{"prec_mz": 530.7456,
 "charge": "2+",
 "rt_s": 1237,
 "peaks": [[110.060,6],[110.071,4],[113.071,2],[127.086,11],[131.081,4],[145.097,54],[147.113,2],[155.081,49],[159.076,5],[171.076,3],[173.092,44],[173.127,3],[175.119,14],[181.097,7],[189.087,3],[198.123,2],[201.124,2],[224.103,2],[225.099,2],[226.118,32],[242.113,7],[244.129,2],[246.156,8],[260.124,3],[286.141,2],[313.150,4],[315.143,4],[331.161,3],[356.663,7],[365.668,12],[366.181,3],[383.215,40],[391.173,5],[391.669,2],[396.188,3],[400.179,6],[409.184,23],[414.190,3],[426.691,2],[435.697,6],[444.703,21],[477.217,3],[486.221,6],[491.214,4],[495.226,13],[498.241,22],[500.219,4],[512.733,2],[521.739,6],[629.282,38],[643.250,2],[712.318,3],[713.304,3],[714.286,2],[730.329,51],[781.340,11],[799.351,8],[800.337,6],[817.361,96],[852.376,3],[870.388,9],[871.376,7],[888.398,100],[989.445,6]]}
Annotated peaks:
- 110.071: H immonium
- 131.081: AS-CO internal
- 145.097: a(2)
- 155.081: b(2)-H2O
- 159.076: AS internal
- 171.076: ST-H2O internal
- 173.092: b(2)
- 175.119: y(1)
- 189.087: ST internal
- 226.118: b(3)-H2O
- 242.113: TAS-H2O internal
- 244.129: b(3)
- 246.156: y(2)
- 260.124: TAS internal
- 313.150: b(4)-H2O
- 315.143: y(5) 2+
- 331.161: b(4)
- 356.663: y(6)-H2O 2+
- 365.668: y(6) 2+
- 383.215: y(3)
- 400.179: y(7)-H2O 2+
- 409.184: y(7) 2+
- 435.697: y(8)-H2O 2+
- 444.703: y(8) 2+
- 486.221: y(9)-H2O 2+
- 495.226: y(9) 2+
- 498.241: y(4)
- 521.739: parent-H2O 2+
- 629.282: y(5)
- 712.318: y(6)-H2O
- 713.304: y(6)-NH3
- 730.329: y(6)
- 799.351: y(7)-H2O
- 800.337: y(7)-NH3
- 817.361: y(7)
- 870.388: y(8)-H2O
- 871.376: y(8)-NH3
- 888.398: y(8)
- 989.445: y(9)
Rank 1: ATASTMDHAR, 99%
Modifications: none; Molecular formula: C41H69N15O16S; Monoisotopic mass: 1059.4767 Da; Intensity explained: 89%; Backbone bonds with an ion: 9 of 9; Cleavage: one end was not made by the enzyme; Order taken from the database: none

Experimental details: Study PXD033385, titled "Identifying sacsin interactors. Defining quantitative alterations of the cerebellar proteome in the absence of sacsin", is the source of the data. The study's record names Homo sapiens and Mus musculus. Sample details: strain: C57BL/6; material: cerebellum; genotype: Sacs knockout; extract: whole tissue lysate (8 M urea); method: Orbitrap Exploris 480. Proteins were digested with trypsin. Fragmentation used: HCD.